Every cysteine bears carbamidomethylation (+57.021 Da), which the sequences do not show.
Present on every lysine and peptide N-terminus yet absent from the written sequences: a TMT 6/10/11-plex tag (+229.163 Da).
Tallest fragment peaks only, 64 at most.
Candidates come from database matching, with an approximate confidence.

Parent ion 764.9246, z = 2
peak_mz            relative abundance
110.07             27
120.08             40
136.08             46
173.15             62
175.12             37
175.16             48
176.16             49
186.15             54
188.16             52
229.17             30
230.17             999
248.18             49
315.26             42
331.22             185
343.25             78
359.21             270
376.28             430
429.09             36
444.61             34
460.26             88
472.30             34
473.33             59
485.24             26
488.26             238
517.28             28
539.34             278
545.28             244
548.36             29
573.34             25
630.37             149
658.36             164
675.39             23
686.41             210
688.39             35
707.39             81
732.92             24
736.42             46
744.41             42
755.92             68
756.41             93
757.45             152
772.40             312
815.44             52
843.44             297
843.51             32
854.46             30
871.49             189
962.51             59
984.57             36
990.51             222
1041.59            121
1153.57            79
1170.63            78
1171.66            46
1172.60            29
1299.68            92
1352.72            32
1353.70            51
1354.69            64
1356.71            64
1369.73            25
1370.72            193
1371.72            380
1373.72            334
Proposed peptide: EEGLNAFYK
Conf.: confident
PTMs: only the fixed ones; Molecular formula: C65[13C]8H111N13[15N]2O20; Monoisotopic mass: 1527.8339 Da; Precursor mass error: +0.5 ppm; Share of listed intensity explained: 69%; Cleavages seen: 8 of 8; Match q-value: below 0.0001; Protein match: Solute carrier family 25 member 3 (Slc25a3, P16036); Protein positions: 204-212; Observed mass: 1527.835 Da; Order taken from the database: none
Matched peaks: immonium F 120.08 | immonium Y 136.08 | intact tag 230.17 | a1 331.22 | b1 359.21 | y1 376.28 | a2 460.26 | b2 488.26 | a3 517.28 | y2 539.34 | b3 545.28 | a4 630.37 | b4 658.36 | y3 686.41 | a5 744.41 | precursor-18^2 755.92 | precursor-17^2 756.41 | y4 757.45 | b5 772.40 | a6 815.44 | b6 843.44 | y5-17 854.46 | y5 871.49 | a7 962.51 | y6 984.57 | b7 990.51 | y7 1041.59 | b8 1153.57 | y8 1170.63

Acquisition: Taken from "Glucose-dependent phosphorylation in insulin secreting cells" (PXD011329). organism=Rattus norvegicus. The study asks how glucose stimulation changes protein phosphorylation and kinase activity over time in insulin-secreting rat beta-cells. INS-1E cells were exposed to high glucose (16.7 mM) or kept at low glucose (2.5 mM) for 5, 30 and 60 min. Samples were TMT10plex-multiplexed, so each run holds several conditions, and both phospho-enriched and non-enriched fractions were analysed. Recorded for this sample: strain: INS-1E; material: cell lysate; medium: Krebs-Ringer bicarbonate HEPES buffer; multiplexed conditions: high glucose 16.7 mM and low glucose 2.5 mM at 5, 30 and 60 min. For digestion, trypsin was used. Which instrument? LTQ Orbitrap Elite.